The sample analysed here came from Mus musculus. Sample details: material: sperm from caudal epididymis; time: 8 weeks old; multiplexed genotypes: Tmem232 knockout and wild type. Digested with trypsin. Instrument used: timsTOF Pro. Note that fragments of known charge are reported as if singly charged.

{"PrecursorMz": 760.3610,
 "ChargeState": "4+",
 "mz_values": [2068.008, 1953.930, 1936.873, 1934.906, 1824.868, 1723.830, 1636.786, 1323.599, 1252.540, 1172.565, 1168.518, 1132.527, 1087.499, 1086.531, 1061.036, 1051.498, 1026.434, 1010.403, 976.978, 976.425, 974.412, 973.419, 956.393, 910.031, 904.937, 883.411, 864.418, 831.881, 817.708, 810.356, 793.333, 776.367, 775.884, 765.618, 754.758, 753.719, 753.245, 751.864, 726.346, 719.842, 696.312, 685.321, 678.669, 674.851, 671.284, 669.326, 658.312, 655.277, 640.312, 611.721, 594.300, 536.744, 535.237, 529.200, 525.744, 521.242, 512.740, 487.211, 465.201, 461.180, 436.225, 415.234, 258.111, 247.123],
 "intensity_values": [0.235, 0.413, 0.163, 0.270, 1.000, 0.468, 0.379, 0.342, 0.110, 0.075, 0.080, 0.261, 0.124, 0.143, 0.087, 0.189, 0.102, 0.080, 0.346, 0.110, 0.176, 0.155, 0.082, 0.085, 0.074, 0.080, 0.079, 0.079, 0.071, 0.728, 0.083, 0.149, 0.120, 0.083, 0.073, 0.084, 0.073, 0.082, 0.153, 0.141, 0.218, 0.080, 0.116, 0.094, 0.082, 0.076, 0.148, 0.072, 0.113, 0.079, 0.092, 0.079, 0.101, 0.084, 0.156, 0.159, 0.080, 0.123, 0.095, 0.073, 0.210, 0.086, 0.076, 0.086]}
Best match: HLGQMENYLQTSSLLASDHHLTEEER
Match confidence: good, 90%
PTMs: none; Molecular formula: C128H200N38O46S; Calculated monoisotopic mass: 3037.4200 Da; Cleavages seen: 12 of 25; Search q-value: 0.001; Protein: Trafficking protein particle complex subunit 10 (Trappc10, Q3TLI0); Species: Mus musculus; Order taken from the database: H1-Q4, M5-E6, S13-L15, S17-D18, L21-R26
Assigned peaks: 776.367 is y6, 525.744 is y8(2+), 1252.540 is y10, 1323.599 is y11, 1636.786 is y14, 1723.830 is y15, 1824.868 is y16, 976.978 is y17(2+), 436.225 is b4, 696.312 is b6, 810.356 is b7, 973.419 is b8, 487.211 is b8(2+), 658.312 is b11(2+), 1934.906 is y17-H2O, 793.333 is b7-NH3, 956.393 is b8-NH3, 535.237 is b9-NH3(2+)